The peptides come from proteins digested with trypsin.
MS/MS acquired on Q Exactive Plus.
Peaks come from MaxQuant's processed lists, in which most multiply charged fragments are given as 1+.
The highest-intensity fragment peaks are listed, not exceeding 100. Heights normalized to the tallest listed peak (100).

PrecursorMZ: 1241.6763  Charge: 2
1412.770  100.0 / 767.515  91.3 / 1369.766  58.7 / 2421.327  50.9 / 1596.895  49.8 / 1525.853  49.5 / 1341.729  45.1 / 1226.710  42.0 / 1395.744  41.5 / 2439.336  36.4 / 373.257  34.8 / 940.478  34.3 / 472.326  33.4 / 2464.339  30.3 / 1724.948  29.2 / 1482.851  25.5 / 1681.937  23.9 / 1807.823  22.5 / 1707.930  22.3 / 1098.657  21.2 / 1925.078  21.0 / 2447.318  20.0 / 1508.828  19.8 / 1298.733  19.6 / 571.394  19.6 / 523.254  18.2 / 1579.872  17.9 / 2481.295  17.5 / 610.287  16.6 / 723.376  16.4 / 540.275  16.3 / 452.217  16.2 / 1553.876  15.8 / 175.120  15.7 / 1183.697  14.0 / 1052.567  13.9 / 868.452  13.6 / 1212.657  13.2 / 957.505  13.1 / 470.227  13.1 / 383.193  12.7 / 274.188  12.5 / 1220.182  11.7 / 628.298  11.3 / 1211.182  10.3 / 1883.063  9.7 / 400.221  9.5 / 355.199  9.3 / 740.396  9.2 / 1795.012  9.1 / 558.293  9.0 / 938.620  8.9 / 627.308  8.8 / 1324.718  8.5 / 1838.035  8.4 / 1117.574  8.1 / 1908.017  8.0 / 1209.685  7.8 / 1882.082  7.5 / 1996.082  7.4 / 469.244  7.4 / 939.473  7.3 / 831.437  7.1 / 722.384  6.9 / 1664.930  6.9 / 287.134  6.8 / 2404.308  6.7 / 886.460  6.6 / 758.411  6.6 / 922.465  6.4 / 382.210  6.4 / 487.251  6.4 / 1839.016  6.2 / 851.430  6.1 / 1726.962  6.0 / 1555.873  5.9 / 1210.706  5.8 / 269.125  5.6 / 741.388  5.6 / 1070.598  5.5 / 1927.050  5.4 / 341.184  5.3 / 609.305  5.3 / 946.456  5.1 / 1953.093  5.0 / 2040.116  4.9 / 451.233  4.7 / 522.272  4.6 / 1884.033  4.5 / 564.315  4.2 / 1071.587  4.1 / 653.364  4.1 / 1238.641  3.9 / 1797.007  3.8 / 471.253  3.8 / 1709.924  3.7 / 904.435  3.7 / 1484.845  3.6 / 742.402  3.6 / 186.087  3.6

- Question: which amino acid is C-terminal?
  Arginine (R).

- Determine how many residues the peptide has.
  It has 23 residues.

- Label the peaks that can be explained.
  - 175.120: y1
- 274.188: y2
- 373.257: y3
- 472.326: y4
- 571.394: y5
- 767.515: y7
- 938.620: y8
- 1098.657: y9
- 1226.710: y10
- 1341.729: y11
- 1412.770: y12
- 1525.853: y13
- 1596.895: y14
- 1724.948: y15
- 1838.035: y16
- 1925.078: y17
- 1996.082: y18
- 186.087: b2
- 287.134: b3
- 400.221: b4
- 487.251: b5
- 558.293: b6
- 758.411: b8
- 886.460: b9
- 957.505: b10
- 1070.598: b11
- 1209.685: y10-NH3
- 1324.718: y11-NH3
- 1395.744: y12-NH3
- 1508.828: y13-NH3
- 1579.872: y14-NH3
- 1707.930: y15-NH3
- 1908.017: y17-NH3
- 269.125: b3-H2O
- 382.210: b4-H2O
- 383.193: b4-NH3
- 469.244: b5-H2O
- 470.227: b5-NH3
- 540.275: b6-H2O
- 627.308: b7-H2O
- 628.298: b7-NH3
- 740.396: b8-H2O
- 741.388: b8-NH3
- 868.452: b9-H2O
- 940.478: b10-NH3
- 1052.567: b11-H2O
- 1238.641: b13-H2O

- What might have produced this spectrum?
  * QGTLSASLQAIADQC(cam)K(carb)PVVVVVR | probable, 90%

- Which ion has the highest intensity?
  m/z 1412.770 represents y12, namely the last 12 residues (ADQCKPVVVVVR), charge 1+.

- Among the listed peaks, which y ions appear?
  y1, y2, y3, y4, y5, y7, y8, y9, y10, y11, y12, y13, y14, y15, y16, y17 and y18.

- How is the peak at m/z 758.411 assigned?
  The signal at m/z 758.411 is annotated b8: the first 8 residues (QGTLSASL), charge 1+.

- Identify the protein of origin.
  Phage tail sheath protein (HWQ14_08380, A0A7H8UCX9), residues 63 to 85.